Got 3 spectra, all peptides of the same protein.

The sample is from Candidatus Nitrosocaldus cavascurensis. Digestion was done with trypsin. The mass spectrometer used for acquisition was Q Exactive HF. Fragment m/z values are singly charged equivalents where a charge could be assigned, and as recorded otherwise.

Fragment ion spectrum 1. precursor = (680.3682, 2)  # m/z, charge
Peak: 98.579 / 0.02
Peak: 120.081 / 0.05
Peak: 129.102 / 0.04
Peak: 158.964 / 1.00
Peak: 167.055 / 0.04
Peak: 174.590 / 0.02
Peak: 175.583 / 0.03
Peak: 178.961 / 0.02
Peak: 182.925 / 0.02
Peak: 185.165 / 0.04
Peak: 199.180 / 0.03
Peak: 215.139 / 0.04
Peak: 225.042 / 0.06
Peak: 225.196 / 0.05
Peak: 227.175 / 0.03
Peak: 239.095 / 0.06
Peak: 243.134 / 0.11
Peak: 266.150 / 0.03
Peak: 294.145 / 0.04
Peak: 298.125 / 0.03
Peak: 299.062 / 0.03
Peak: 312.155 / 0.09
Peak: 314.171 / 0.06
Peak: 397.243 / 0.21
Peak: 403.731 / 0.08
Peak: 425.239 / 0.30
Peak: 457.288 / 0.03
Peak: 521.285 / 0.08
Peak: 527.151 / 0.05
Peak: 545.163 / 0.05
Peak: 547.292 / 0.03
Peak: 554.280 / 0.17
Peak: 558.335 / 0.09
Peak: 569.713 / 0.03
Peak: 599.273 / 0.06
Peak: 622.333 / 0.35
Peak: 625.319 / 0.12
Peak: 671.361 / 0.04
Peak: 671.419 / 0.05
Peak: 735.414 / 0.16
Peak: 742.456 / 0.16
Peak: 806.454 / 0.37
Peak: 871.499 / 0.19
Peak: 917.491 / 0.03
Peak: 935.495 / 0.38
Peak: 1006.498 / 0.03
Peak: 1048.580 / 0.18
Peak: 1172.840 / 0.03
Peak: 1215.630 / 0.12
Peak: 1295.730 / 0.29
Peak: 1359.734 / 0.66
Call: (pyro)-QSIIEAITAM(ox)RK
Match confidence: high, 99%
Not ruled out: -
Labelled peaks: 521.285 is y4; 622.333 is y5 +T; 735.414 is y6 +I; 806.454 is y7 +A; 403.731 is y7 2+; 935.495 is y8 +E; 1048.580 is y9 +I; 312.155 is b3 +(pyro)-QSI; 425.239 is b4 +I; 554.280 is b5 +E; 625.319 is b6 +A; 129.102 is y1-H2O; 457.288 is y4-CH4SO; 558.335 is y5-CH4SO; 671.419 is y6-CH4SO; 742.456 is y7-CH4SO; 871.499 is y8-CH4SO; 917.491 is y8-H2O; 294.145 is b3-H2O; 397.243 is a4; 671.361 is prec-H2O 2+; 1359.734 is prec; 314.171 is int(IEA)

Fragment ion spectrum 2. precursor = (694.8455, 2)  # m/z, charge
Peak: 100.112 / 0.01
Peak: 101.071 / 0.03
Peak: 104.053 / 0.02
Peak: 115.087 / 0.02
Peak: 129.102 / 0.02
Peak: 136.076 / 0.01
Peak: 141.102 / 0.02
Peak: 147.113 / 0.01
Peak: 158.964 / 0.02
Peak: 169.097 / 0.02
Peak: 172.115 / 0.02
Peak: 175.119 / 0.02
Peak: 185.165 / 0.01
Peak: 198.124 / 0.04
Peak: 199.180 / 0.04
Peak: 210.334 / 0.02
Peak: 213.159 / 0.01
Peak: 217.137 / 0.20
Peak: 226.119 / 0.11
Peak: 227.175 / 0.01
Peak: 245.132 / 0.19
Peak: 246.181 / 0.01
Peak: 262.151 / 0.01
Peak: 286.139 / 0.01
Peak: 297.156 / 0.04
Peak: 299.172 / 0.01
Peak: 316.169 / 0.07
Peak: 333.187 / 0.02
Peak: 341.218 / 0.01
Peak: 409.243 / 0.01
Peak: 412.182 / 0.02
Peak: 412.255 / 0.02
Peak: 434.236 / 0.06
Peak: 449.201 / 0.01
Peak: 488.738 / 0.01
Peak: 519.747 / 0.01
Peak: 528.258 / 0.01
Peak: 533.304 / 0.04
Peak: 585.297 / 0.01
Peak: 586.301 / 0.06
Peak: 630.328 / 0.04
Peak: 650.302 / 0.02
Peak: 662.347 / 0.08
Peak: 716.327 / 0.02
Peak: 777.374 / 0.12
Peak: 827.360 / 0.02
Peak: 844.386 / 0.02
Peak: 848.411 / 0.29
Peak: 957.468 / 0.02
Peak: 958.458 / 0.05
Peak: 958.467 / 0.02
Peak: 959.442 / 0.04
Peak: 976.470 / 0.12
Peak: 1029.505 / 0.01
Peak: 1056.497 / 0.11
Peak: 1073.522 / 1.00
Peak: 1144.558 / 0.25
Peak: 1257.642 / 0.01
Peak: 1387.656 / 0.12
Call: MLAPQADEVTASR
Match confidence: high, 99%
Not ruled out: -
Labelled peaks: 175.119 is y1 +R; 262.151 is y2 +S; 333.187 is y3 +A; 434.236 is y4 +T; 533.304 is y5 +V; 662.347 is y6 +E; 777.374 is y7 +D; 848.411 is y8 +A; 976.470 is y9 +Q; 488.738 is y9 2+; 1073.522 is y10 +P; 1144.558 is y11 +A; 1257.642 is y12 +L; 245.132 is b2 +ML; 316.169 is b3 +A; 1056.497 is b10; 958.458 is y9-H2O; 959.442 is y9-NH3; 528.258 is y10-H2O 2+; 217.137 is a2; 141.102 is int(AP-CO); 169.097 is int(AP); 198.124 is int(PQ-CO); 226.119 is int(PQ); 297.156 is int(APQ); 412.182 is int(PQAD); 101.071 is immonium Q; 104.053 is immonium M

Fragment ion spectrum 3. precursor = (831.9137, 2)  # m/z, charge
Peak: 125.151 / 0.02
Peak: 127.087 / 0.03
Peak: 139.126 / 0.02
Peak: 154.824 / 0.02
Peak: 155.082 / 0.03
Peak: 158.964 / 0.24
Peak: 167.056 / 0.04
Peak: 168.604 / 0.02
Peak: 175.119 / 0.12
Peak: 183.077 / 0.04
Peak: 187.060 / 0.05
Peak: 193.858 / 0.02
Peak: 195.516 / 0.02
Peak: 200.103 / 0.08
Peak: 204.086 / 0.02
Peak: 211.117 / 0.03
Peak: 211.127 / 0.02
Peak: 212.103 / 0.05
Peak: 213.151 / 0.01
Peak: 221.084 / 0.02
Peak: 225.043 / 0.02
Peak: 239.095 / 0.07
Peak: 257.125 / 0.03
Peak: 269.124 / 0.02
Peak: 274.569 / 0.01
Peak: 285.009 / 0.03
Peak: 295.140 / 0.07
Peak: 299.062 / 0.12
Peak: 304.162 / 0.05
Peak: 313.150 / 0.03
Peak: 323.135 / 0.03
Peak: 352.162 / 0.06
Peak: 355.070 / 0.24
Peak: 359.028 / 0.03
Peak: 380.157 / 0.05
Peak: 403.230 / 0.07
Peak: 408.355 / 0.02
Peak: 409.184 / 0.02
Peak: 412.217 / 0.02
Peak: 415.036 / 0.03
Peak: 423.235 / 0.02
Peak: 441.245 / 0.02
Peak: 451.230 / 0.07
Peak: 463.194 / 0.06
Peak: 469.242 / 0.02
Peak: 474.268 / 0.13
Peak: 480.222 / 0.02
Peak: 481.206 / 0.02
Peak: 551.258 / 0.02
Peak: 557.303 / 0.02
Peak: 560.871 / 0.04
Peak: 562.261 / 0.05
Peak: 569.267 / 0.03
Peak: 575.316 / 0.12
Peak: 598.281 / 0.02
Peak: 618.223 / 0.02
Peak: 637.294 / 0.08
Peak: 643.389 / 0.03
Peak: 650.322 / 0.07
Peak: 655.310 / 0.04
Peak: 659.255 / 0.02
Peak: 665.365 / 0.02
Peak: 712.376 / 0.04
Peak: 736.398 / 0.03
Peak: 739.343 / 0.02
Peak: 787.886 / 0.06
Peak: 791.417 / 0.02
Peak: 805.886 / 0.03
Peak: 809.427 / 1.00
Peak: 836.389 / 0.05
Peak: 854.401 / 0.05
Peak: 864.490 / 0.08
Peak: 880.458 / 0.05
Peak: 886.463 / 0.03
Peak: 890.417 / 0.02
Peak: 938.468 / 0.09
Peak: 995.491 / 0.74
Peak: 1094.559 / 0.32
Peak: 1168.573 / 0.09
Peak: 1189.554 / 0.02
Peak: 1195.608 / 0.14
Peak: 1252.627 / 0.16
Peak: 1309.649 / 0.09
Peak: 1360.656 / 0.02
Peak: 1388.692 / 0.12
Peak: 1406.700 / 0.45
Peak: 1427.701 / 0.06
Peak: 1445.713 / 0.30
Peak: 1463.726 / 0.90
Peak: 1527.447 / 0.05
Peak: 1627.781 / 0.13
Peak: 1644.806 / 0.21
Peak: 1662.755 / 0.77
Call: AQGPGGTVGEPHTAVER
Match confidence: high, 99%
Not ruled out: -
Labelled peaks: 175.119 is y1 +R; 304.162 is y2 +E; 403.230 is y3 +V; 474.268 is y4 +A; 575.316 is y5 +T; 712.376 is y6 +H; 809.427 is y7 +P; 938.468 is y8 +E; 995.491 is y9 +G; 1094.559 is y10 +V; 1195.608 is y11 +T; 1252.627 is y12 +G; 1309.649 is y13 +G; 1406.700 is y14 +P; 1463.726 is y15 +G; 200.103 is b2 +AQ; 257.125 is b3 +G; 569.267 is b7; 854.401 is b10 +VGE; 1189.554 is b13 +PHT; 557.303 is y5-H2O; 791.417 is y7-H2O; 1388.692 is y14-H2O; 1445.713 is y15-H2O; 787.886 is y16-NH3 2+; 183.077 is b2-NH3; 551.258 is b7-H2O; 650.322 is b8-H2O; 836.389 is b10-H2O; 127.087 is int(GP-CO); 155.082 is int(GP); 212.103 is int(GPG); 269.124 is int(GPGG); 313.150 is int(PGGT); 412.217 is int(PGGTV); 469.242 is int(PGGTVG)

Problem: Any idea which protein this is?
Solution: DUF1512 domain-containing protein (NCAV_1076, A0A2K5ARH6).

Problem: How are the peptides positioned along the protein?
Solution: MLAPQADEVTASR (148-160), AQGPGGTVGEPHTAVER (266-282), QSIIEAITAMRK (347-358).

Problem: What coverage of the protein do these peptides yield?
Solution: 42 out of 398 residues (11%).